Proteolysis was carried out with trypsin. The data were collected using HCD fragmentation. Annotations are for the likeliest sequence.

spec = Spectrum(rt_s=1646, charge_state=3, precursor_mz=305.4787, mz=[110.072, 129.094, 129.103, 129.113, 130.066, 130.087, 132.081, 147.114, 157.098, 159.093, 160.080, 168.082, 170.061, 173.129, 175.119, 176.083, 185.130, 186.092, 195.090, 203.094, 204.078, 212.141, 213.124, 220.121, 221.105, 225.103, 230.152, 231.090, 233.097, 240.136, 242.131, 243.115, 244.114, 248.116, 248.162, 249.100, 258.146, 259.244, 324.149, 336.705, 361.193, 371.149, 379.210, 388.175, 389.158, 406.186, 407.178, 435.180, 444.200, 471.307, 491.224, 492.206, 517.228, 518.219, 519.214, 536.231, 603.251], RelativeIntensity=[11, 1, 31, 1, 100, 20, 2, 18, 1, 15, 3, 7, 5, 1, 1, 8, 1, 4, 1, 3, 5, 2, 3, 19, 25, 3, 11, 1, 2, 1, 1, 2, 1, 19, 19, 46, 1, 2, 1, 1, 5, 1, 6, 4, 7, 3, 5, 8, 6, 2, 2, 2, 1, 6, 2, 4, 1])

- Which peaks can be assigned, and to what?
  147.114 → y1 +K
248.162 → y2 +T
249.100 → b2 +(pyro)-QH
435.180 → b3 +W
536.231 → b4 +T
129.103 → y1-18
130.087 → y1-17
230.152 → y2-18
361.193 → y3-18
231.090 → b2-18
518.219 → b4-18
221.105 → a2
233.097 → internal TM
324.149 → internal HW
110.072 → imm. H
159.093 → imm. W

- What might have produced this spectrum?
  (pyro)-QHWTMTK
Assignment confidence: 99%
Next best: none

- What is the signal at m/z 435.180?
  The peak at m/z 435.180 belongs to b3, i.e. the first 3 residues (QHW), charge 1+.

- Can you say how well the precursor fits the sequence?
  Referenced to the computed m/z of 305.4778, the error is +2.9 ppm.

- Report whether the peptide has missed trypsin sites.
  None present.

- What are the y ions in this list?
  y1 and y2.